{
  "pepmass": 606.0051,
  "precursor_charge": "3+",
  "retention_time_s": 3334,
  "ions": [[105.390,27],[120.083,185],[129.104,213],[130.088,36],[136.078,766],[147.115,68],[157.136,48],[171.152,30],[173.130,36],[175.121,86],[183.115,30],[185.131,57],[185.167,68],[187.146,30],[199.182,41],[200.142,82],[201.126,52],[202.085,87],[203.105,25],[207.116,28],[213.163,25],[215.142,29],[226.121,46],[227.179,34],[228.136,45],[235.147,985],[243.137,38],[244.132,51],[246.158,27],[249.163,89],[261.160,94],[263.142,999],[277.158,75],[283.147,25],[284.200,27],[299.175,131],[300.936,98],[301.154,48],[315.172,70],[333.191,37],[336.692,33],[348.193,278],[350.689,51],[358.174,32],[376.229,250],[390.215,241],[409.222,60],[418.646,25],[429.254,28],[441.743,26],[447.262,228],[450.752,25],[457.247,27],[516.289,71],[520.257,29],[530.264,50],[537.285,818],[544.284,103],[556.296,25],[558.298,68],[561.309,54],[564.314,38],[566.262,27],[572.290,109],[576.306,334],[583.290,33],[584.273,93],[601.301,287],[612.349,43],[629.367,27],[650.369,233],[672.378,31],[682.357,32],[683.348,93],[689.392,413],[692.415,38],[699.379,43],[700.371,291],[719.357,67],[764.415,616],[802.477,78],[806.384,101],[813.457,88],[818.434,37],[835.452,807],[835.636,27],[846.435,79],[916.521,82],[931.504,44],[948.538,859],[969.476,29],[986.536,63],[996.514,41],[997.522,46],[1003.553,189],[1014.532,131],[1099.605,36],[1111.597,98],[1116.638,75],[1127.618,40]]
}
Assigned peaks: 147.115 is y1 | 261.160 is y2 | 348.193 is y3 | 447.262 is y4 | 576.306 is y5 | 689.392 is y6 | 802.477 is y7 | 916.521 is y8 | 1003.553 is y9 | 1116.638 is y10 | 244.132 is b2 | 530.264 is b5 | 601.301 is b6 | 301.154 is b6^2 | 700.371 is b7 | 350.689 is b7^2 | 813.457 is b8 | 450.752 is b9^2 | 1014.532 is b10 | 1127.618 is b11 | 564.314 is b11^2 | 835.452 is b16^2 | 129.104 is y1-18 | 130.088 is y1-17 | 429.254 is y4-18 | 558.298 is y5-18 | 986.536 is y9-17 | 1099.605 is y10-17 | 226.121 is b2-18 | 583.290 is b6-18 | 584.273 is b6-17 | 682.357 is b7-18 | 683.348 is b7-17 | 441.743 is b9-18^2 | 996.514 is b10-18 | 612.349 is b12-17^2 | 672.378 is a7 | 284.200 is int. AVI | 315.172 is int. ISN | 358.174 is int. TANA | 997.522 is b10-18 M+1
Proposed peptides: {"DKTANAVISNLLEVSNK": 0.99}
Molecular formula: C77H134N22O28; Calculated monoisotopic mass: 1814.9738 Da; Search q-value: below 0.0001; Protein: Endolytic transglycosylase MltG (KII88_02315, A0AB35FY68); Stretches of unproven order: D1-K2, T3-N5
Probable co-eluting peptide: VYLANIFGSAR (2+, m/z 605.84): 175.121 is y1 | 246.158 is y2 | 263.142 is b2 | 333.191 is y3 | 376.229 is b3 | 390.215 is y4 | 537.285 is y5 | 561.309 is b5 | 650.369 is y6 | 764.415 is y7 | 948.538 is y9 | 1111.597 is y10

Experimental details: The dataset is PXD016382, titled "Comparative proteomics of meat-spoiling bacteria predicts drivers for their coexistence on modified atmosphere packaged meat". Experimental condition: material: bacterial cells; medium: meat simulation medium; time: exponential growth phase. The proteins had been digested by trypsin. Setup: Q Exactive HF-X, HCD.